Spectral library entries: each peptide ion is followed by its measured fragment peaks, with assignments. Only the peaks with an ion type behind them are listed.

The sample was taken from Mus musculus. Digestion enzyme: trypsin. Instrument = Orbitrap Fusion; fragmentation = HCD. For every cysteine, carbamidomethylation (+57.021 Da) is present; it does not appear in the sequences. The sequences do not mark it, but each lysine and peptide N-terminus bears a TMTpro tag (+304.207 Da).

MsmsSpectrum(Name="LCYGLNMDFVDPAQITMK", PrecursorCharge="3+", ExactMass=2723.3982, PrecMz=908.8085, mz=[101.07,120.08,136.08,284.12,297.16,305.22,361.12,418.30,451.32,578.33,582.36,683.41,741.40,796.50,798.42,911.50,924.55,1025.54,1026.54,1092.64,1156.60,1271.61,1272.61], intensity=[10,45,21,14,55,19,12,25,100,31,34,73,24,28,47,36,13,19,19,17,12,26,27], annotation=["imm. Q","imm. F","imm. Y","internal DPA","internal PAQ","tag ion","internal NMD","b1","y1","b2","y2","y3","b3","y4","b4","b5","y5","b6","b6 iso1","y7","b7","b8","b8 iso1"])
Assignment confidence: 0.99

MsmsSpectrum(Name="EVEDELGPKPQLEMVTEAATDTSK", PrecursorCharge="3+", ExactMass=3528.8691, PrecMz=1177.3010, mz=[305.22,434.26,451.32,639.40,754.43,777.40,803.46,855.48,906.44,916.01,926.52,972.56,1019.53,1037.07,1076.55,1102.60,1171.62,1227.65,1457.75], intensity=[25,39,38,39,17,34,100,17,37,24,21,18,33,30,24,27,20,43,20], annotation=["tag ion","b1","y1","y3","y4","b4","b9++","y5","b5","b11++","y6","b12++","b6","b13++","b7","b14++","parent-NH3+++","y9","y11"])
Assignment confidence: 0.99